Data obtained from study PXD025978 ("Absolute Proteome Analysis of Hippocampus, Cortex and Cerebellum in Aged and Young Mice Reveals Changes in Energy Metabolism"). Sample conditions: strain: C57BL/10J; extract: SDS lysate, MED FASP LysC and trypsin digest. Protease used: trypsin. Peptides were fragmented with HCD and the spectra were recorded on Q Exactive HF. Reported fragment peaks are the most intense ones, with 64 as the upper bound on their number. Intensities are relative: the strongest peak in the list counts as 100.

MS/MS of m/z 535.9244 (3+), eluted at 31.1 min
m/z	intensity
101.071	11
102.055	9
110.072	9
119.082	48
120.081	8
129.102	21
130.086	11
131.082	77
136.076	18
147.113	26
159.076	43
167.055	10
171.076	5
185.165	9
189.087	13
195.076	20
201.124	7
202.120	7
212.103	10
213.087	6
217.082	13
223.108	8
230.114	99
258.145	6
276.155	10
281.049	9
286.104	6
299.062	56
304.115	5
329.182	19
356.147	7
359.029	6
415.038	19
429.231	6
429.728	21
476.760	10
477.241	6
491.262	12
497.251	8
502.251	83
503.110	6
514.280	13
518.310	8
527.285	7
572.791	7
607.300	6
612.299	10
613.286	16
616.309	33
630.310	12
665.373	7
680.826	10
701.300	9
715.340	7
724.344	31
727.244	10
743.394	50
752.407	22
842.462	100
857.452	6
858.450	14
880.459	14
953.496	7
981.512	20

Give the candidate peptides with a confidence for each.
SASESYTQSFQSRK, 0.99

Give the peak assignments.
y1 147.11, y4 518.31, y5 665.37, y6 752.41, y7 880.46, y8 981.51, y8^2 491.26, y9^2 572.79, y10^2 616.31, y11^2 680.83, y12^2 724.34, b2 159.08, y1-H2O 129.10, y1-NH3 130.09, y10-H2O^2 607.30, y12-H2O^2 715.34, a2 131.08, int. SES-H2O 286.10, int. SES 304.12, Q immonium 101.07, E immonium 102.06, F immonium 120.08, Y immonium 136.08